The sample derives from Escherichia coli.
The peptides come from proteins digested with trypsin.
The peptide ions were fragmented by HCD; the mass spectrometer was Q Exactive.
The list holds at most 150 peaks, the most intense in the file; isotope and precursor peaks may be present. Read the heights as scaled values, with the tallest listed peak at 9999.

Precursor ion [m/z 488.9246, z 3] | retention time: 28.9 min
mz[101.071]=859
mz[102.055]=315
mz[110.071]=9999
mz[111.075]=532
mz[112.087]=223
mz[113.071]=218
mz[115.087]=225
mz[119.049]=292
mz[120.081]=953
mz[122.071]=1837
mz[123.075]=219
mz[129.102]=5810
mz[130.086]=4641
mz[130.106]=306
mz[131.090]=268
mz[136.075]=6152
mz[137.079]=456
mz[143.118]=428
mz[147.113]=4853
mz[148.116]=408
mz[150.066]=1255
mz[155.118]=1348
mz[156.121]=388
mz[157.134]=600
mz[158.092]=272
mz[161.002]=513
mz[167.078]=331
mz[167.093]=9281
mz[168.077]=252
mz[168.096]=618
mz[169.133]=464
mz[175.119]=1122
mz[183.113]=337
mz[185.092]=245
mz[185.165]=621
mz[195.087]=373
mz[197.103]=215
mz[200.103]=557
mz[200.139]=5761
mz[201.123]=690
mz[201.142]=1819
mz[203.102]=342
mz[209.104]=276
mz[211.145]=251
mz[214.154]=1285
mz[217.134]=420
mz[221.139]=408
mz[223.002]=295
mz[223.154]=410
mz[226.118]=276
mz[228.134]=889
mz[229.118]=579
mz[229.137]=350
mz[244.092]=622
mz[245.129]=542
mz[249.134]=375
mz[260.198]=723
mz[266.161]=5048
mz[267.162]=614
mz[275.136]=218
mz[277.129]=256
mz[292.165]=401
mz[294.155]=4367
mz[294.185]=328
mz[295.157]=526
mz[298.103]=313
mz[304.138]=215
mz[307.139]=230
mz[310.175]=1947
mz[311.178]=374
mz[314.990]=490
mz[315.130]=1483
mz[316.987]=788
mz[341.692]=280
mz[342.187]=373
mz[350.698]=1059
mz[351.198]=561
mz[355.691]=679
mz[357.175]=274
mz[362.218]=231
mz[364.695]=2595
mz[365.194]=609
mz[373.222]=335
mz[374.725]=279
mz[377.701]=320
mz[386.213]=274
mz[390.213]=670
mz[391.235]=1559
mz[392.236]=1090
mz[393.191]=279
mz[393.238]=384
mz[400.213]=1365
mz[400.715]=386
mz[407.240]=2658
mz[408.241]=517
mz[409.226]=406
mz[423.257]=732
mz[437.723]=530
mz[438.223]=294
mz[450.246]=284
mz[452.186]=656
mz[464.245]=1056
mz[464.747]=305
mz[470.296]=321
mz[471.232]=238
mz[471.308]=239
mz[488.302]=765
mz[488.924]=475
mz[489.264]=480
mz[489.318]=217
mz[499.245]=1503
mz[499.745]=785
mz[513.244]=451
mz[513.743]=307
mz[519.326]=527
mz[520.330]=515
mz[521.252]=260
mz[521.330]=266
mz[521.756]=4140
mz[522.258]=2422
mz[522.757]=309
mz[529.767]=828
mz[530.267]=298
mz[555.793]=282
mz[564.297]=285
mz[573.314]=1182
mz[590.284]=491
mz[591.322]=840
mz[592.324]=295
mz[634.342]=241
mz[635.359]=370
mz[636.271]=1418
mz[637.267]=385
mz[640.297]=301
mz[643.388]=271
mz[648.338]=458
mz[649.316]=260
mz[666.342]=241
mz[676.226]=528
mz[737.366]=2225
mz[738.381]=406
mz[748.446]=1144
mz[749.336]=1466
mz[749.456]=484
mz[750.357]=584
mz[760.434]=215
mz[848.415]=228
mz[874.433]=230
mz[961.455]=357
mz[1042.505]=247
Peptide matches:
- H[Carbamidomethyl]VLPSHAQDIYK (prob. 0.65)
- [Carbamidomethyl]-HVLPSHAQDIYK (prob. 0.25)
From protein: Putative cation transport regulator ChaB (chaB, P0AE65)
Organism: Escherichia coli
Annotated peaks, assuming the first:
* 101.071 = imm(Q)
* 110.071 = imm(H)
* 111.075 = imm(H) iso1
* 129.102 = y1-H2O
* 130.086 = y1-NH3
* 130.106 = y1-H2O iso1
* 131.090 = y1-NH3 iso1
* 136.075 = imm(Y)
* 137.079 = imm(Y) iso1
* 147.113 = y1
* 148.116 = y1 iso1
* 167.093 = a1
* 168.096 = a1 iso1
* 185.092 = int(PS)
* 200.103 = int(AQ)
* 201.123 = int(DI-CO)
* 209.104 = int(HA)
* 211.145 = int(LP)
* 229.118 = int(DI)
* 244.092 = int(QD)
* 266.161 = a2
* 267.162 = a2 iso1
* 292.165 = y2-H2O
* 294.155 = b2
* 295.157 = b2 iso1
* 310.175 = y2
* 311.178 = y2 iso1
* 315.130 = int(AQD)
* 355.691 = b6-H2O²⁺
* 357.175 = int(QDI)
* 364.695 = b6²⁺
* 365.194 = b6²⁺ iso1
* 400.213 = b7²⁺
* 400.715 = b7²⁺ iso1
* 407.240 = b3
* 408.241 = b3 iso1
* 423.257 = y3
* 437.723 = y7²⁺
* 438.223 = y7²⁺ iso1
* 452.186 = int(HAQD)
* 464.245 = b8²⁺
* 464.747 = b8²⁺ iso1
* 488.924 = prec³⁺
* 513.244 = b9-NH3²⁺
* 513.743 = b9-NH3²⁺ iso1
* 521.756 = b9²⁺
* 522.258 = b9²⁺ iso1
* 522.757 = b9²⁺ iso2
* 529.767 = y9²⁺
* 530.267 = y9²⁺ iso1
* 573.314 = b5-H2O
* 591.322 = b5
* 592.324 = b5 iso1
* 636.271 = int(PSHAQD)
* 648.338 = y5-H2O
* 649.316 = y5-NH3
* 666.342 = y5
* 874.433 = y7
* 1042.505 = b9